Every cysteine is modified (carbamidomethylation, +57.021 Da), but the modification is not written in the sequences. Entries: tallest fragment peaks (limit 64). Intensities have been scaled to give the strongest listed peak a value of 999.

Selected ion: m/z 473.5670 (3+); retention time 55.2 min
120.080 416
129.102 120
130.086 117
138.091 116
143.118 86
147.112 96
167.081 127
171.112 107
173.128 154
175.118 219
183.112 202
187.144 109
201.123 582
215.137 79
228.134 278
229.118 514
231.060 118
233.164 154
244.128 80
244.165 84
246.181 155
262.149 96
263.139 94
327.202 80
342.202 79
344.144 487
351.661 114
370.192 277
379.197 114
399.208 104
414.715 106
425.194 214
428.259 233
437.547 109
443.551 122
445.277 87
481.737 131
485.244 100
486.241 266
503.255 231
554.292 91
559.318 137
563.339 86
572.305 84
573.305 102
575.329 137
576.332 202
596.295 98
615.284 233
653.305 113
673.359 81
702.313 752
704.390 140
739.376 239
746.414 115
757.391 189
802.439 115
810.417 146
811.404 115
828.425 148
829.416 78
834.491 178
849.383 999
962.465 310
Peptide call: LDDLLFSESHSR
P(correct): 99%
Modified residues: none
Calculated monoisotopic mass: 1417.6838 Da
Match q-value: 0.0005
From protein: Phosphoribosylformylglycinamidine synthase subunit PurL (purL, A0A060HNR8)
Position in protein: 662-673
Protein's organism: Nitrososphaera viennensis
Measured neutral mass: 1417.679 Da
Order taken from the database: none
Interpreted peaks:
120.080  imm. F
175.118  y1
201.123  a2
229.118  b2
231.060  int(DD)
262.149  y2
342.202  int(DLL)
344.144  b3
351.661  y6²⁺
399.208  y3
425.194  y7²⁺
481.737  y8²⁺
486.241  y4
615.284  y5
653.305  y11²⁺
702.313  y6
849.383  y7
962.465  y8

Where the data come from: Sample species: Nitrososphaera viennensis EN76. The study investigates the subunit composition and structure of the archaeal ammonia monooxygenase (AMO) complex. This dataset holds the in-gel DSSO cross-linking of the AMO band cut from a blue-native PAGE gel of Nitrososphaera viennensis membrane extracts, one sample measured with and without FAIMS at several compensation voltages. Conditions of this sample: strain: EN76; material: membrane protein complex (ammonia monooxygenase band); treatment: DSSO cross-linking; medium: freshwater medium with ammonium chloride and pyruvate, continuous culture; extract: DDM membrane extract, BN-PAGE band 7. Proteins were proteolysed with trypsin. Data were collected with HCD fragmentation on Q Exactive HF.